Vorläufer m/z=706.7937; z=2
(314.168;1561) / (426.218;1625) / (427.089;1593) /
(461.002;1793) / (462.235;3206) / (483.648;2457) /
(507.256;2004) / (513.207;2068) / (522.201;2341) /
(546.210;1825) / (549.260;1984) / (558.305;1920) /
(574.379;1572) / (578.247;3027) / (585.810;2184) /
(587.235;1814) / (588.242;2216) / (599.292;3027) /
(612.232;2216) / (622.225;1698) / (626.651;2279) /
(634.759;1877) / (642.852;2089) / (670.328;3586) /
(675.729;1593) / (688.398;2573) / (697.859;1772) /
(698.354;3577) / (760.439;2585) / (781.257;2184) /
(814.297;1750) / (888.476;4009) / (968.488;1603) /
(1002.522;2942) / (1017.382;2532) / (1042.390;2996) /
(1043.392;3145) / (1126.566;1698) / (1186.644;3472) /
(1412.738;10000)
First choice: GAEIEY[+79.9663]AMAYSK 0.90
Modifications: phosphorylation on Y6
Chemical formula: C59H90N13O23PS
Monoisotopic mass: 1411.5731 Da
Precursor error: -0.2 ppm
Observed mass: 1411.573 Da
Residues whose order the peaks leave open: G1-E3, E5-Y6, M8-K12
Peak identities: y6 670.33; y8 iso1 1043.39; y9²⁺ 578.25; y5 599.29; y8 1042.39; b7 814.30

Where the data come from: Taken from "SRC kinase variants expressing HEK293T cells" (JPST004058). Origin (species): Homo sapiens. The sample: strain: HEK293T; material: cell lysate; extract: TiO2 phosphopeptide enrichment. Cleavage enzyme: trypsin.